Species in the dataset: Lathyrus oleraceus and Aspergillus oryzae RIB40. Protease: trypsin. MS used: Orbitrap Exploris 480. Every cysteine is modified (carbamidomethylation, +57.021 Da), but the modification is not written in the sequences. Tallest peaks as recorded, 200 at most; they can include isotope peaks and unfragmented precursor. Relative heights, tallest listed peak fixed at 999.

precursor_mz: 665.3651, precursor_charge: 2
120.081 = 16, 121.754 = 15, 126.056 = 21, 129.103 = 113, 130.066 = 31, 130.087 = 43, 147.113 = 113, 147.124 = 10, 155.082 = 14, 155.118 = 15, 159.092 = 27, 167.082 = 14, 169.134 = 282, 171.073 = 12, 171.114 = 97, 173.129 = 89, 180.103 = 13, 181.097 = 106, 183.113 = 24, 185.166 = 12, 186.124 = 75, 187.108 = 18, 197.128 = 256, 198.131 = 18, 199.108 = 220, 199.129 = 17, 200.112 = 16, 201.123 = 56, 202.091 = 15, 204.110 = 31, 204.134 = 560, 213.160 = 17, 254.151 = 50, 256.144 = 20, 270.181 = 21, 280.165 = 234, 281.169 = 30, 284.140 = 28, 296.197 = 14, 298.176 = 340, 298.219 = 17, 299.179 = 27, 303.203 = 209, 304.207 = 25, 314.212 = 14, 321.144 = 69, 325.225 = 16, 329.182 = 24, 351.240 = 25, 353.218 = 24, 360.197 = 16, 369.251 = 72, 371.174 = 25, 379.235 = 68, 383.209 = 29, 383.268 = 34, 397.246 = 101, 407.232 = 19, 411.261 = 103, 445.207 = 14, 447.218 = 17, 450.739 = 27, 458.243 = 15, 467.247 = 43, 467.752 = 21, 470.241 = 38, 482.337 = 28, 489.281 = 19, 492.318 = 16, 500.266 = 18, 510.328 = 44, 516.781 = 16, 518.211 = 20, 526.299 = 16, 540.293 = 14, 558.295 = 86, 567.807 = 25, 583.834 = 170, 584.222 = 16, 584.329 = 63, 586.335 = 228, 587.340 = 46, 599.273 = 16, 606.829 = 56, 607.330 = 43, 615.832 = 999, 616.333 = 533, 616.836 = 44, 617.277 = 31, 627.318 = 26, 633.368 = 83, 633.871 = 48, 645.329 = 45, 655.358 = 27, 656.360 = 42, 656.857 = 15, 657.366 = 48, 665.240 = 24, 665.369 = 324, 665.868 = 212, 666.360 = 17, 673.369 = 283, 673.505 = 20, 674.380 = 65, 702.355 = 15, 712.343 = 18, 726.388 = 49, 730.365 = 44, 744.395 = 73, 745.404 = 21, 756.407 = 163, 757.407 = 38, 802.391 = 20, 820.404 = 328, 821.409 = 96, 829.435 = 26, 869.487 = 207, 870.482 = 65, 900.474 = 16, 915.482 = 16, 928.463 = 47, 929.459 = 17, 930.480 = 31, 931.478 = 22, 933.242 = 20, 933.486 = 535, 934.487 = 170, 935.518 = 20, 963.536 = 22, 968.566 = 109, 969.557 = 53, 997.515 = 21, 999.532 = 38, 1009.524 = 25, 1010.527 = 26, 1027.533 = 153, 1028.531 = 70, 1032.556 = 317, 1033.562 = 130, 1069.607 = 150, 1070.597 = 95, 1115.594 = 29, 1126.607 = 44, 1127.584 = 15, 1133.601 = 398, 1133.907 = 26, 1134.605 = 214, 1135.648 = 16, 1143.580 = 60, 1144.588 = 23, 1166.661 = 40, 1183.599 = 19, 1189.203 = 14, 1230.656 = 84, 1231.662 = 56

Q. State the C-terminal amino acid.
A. The residue is lysine (K).

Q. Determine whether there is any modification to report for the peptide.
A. Reportable modification: yes; oxidation on M6.

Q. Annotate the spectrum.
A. y1 = 147.113, y2 = 204.134, y3 = 303.203, y4 = 489.281, y5 = 586.335, y6 = 673.369, y7 = 820.404, y8 = 933.486, y8 2+ = 467.247, y9 = 1032.556, y9 2+ = 516.781, y10 = 1133.601, y11 = 1230.656, y11 2+ = 615.832, b2 = 197.128, b3 = 298.176, b4 = 397.246, b5 = 510.328, b6 = 657.366, b7 = 744.395, b9 = 1027.533, b10 = 1126.607, y1-H2O = 129.103, y1-NH3 = 130.087, y2-H2O = 186.124, y2-NH3 = 187.108, y6-H2O = 655.358, y7-CH4SO = 756.407, y7-H2O = 802.391, y8-CH4SO = 869.487, y8-H2O = 915.482, y8-H2O 2+ = 458.243, y10-CH4SO = 1069.607, y10-H2O = 1115.594, y10-H2O 2+ = 558.295, y11-CH4SO = 1166.661, y11-CH4SO 2+ = 583.834, y11-H2O 2+ = 606.829, b3-H2O = 280.165, b4-H2O = 379.235, b5-H2O = 492.318, b7-H2O = 726.388, b9-CH4SO = 963.536, b9-H2O = 1009.524, a2 = 169.134, a3 = 270.181, a4 = 369.251, a5 = 482.337, a9 = 999.532, precursor-CH4SO 2+ = 633.368, precursor-H2O 2+ = 656.360, precursor 2+ = 665.369, int PT-CO = 171.114, int TV-CO = 173.129, int PT-H2O = 181.097, int TV-H2O = 183.113, int VL-CO = 185.166, int PT = 199.108, int TV = 201.123, int VL = 213.160, int PW-CO = 256.144, int PW = 284.140, int VLM[+15.9949] = 360.197, int SPW = 371.174, int PWV = 383.209, int PTVL = 411.261, int SPWV = 470.241, int PTVLM[+15.9949]S = 645.329, Imm-W = 159.092, b2 isotope = 198.131, int PT isotope = 200.112, b3-H2O isotope = 281.169, b3 isotope = 299.179, y3 isotope = 304.207, y8 2+ isotope = 467.752, y5 isotope = 587.340, y11-H2O 2+ isotope = 607.330, y11 2+ isotope = 616.333, y11 2+ 2nd isotope = 616.836, precursor-CH4SO 2+ isotope = 633.871, precursor-H2O 2+ isotope = 656.857, precursor 2+ isotope = 665.868, b7 isotope = 745.404, y7-CH4SO isotope = 757.407, y7 isotope = 821.409, y8 isotope = 934.487, b9-H2O isotope = 1010.527, b9 isotope = 1028.531, y9 isotope = 1033.562, y10 isotope = 1134.605, y11 isotope = 1231.662

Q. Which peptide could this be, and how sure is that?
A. VPTVLM[+15.9949]SPWVGK
Match confidence: confident, 99%

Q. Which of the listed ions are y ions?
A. y1, y2, y3, y4, y5, y6, y7, y8, y9, y10 and y11.

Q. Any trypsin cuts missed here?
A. None were missed.